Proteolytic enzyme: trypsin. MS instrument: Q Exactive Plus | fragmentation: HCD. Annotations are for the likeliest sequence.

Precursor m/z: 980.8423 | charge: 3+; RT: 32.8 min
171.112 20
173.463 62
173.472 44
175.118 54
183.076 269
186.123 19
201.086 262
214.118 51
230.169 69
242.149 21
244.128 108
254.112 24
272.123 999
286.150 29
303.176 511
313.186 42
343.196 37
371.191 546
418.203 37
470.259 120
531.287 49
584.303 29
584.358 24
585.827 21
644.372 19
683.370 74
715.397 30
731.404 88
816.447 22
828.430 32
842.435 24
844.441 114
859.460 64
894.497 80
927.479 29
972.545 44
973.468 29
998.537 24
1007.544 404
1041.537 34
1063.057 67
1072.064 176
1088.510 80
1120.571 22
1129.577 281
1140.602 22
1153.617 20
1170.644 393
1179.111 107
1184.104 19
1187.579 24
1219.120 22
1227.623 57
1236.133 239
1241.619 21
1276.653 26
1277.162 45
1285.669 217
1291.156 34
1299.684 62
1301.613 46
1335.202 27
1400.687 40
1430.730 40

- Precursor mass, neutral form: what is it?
  M = (m/z − 1.00728) × 3 = 2939.505 Da.

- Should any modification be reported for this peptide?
  Yes, report acetylation on the N-terminus and a TMT 6/10/11-plex tag on K12.

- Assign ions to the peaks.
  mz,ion
175.12,y1 +R
303.18,y2 +Q
418.20,y3 +D
531.29,y4 +L
644.37,y5 +I
731.40,y6 +S
859.46,y7 +Q
972.55,y8 +L
1170.64,y10 +PT
585.83,y10++
1299.68,y11 +E
1430.73,y12 +M
894.50,y13++ +K[TMT6plex]
1007.54,y15++ +PE
1072.06,y16++ +E
1129.58,y17++ +D
1179.11,y18++ +V
1236.13,y19++ +N
1285.67,y20++ +V
1335.20,y21++ +V
201.09,b2 +[Acetyl]-SA
272.12,b3 +A
371.19,b4 +V
470.26,b5 +V
584.30,b6 +N
683.37,b7 +V
1041.54,b17++
286.15,y2-NH3
842.44,y7-NH3
1153.62,y10-NH3
998.54,y15-H2O++
1063.06,y16-H2O++
1120.57,y17-H2O++
1227.62,y19-NH3++
1276.65,y20-H2O++
1277.16,y20-NH3++
183.08,b2-H2O
254.11,b3-H2O
244.13,a3
343.20,a4
171.11,int AV
186.12,int VN-CO
214.12,int VN
242.15,int LQ
313.19,int VVN
584.36,int PEK[TMT6plex]
715.40,int PEK[TMT6plex]M
844.44,int PEK[TMT6plex]ME
230.17,cleaved tag

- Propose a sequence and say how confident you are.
  [Acetyl]-SAAVVNVDEPEK[TMT6plex]MEPTLQSILDQR
Estimated probability: 0.99
Could also be: none in contention

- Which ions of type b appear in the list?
  b2, b3, b4, b5, b6, b7 and b17.

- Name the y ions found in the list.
  y1, y2, y3, y4, y5, y6, y7, y8, y10, y11, y12, y13, y15, y16, y17, y18, y19, y20 and y21.

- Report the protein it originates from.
  Arsenite translocating ATPase-like protein (CTHT_0061710, G0SFE0, Chaetomium thermophilum), residues 2 to 25.